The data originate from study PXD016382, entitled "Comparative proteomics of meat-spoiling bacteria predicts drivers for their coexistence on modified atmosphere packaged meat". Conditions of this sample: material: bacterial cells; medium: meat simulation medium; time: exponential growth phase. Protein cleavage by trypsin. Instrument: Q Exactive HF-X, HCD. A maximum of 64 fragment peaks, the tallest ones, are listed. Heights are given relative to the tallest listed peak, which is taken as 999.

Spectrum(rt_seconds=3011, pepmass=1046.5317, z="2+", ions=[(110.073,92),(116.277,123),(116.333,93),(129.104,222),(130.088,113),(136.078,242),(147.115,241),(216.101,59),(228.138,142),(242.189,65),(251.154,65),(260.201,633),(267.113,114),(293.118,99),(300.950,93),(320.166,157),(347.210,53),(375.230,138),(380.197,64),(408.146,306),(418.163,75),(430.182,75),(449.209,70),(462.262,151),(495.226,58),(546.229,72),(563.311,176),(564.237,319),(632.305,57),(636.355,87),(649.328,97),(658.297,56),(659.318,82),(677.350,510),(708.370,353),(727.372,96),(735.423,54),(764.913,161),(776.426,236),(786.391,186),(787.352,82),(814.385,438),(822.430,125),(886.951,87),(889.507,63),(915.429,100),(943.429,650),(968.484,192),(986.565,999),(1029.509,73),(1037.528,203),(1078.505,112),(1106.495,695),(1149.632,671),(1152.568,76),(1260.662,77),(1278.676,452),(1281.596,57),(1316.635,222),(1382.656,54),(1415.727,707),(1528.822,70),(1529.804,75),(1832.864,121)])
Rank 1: GVYEDIHEYPIVNTSDLK
Conf.: 99%
Could also be: n/a
PTMs: none
Chemical formula: C94H142N22O32
Precursor error: +15.7 ppm
Bond coverage: 16 of 17
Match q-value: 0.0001
Neutral mass: 2091.049 Da
Annotation: y9 986.565, y12 1415.727, b9 1106.495, y10 1149.632, b8 943.429, y2 260.201, y6 677.350, y11 1278.676, b7 814.385, y12(2+) 708.370, b5 564.237, internal-YED 408.146, Y immonium 136.078, y1 147.115, y7 776.426, a2 129.104, b11 1316.635, precursor-H2O(2+) 1037.528, y16(2+) 968.484, a7 786.391, y5 563.311, y13(2+) 764.913, b3 320.166, y4 462.262, y3 375.230, y14(2+) 822.430, b16 1832.864, internal-HE 267.113, y1-NH3 130.088, a9 1078.505, a8 915.429, internal-YE 293.118, H immonium 110.073, y15(2+) 886.951, b6-H2O 659.318, y11-H2O 1260.662, internal-NTSD 418.163, internal-HEY 430.182, b5-H2O 546.229, b4 449.209, y13 1528.822, y2-H2O 242.189, internal-IH 251.154, internal-IHE 380.197, y8 889.507, internal-NT 216.101, internal-EDIH 495.226